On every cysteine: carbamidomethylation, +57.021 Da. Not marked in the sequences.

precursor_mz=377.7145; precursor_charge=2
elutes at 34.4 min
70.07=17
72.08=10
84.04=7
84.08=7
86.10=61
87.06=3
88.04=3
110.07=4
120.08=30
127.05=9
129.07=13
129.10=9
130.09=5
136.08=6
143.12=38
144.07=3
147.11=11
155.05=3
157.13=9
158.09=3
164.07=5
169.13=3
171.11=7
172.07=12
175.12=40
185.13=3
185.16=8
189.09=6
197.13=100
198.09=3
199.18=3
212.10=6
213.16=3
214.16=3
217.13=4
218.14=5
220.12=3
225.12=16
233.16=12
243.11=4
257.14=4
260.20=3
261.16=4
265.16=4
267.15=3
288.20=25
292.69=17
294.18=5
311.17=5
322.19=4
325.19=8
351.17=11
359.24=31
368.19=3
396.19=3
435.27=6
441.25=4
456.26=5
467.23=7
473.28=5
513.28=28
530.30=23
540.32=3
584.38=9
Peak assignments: 84.04 = a1, 86.10 = immonium L/I, 87.06 = immonium N, 143.12 = IG-CO internal, 157.13 = AL-CO internal, 158.09 = y1-NH3, 171.11 = IG internal, 172.07 = GN internal, 175.12 = y1, 185.13 = AL internal, 197.13 = a2, 225.12 = b2, 243.11 = GNA internal, 257.14 = y5-NH3++, 288.20 = y2, 359.24 = y3, 368.19 = a4, 396.19 = b4, 456.26 = y4-NH3, 467.23 = b5, 473.28 = y4, 513.28 = y5-NH3, 530.30 = y5
Top hit: (pyro)-QIGNALR
Chance of being right: 99%
Lower-ranked matches: none
Calculated mass: 753.4133 Da | Intensity explained: 61% | Bonds covered: 5 of 6 | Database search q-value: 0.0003 | Taxon: Psylliodes chrysocephalus | Precursor neutral mass: 753.414 Da

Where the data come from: Source organism: Psylliodes chrysocephalus. Sample conditions: material: whole body, adult females (pool of 4). Proteins were cut into peptides with trypsin. Run on Q Exactive, fragmented with HCD.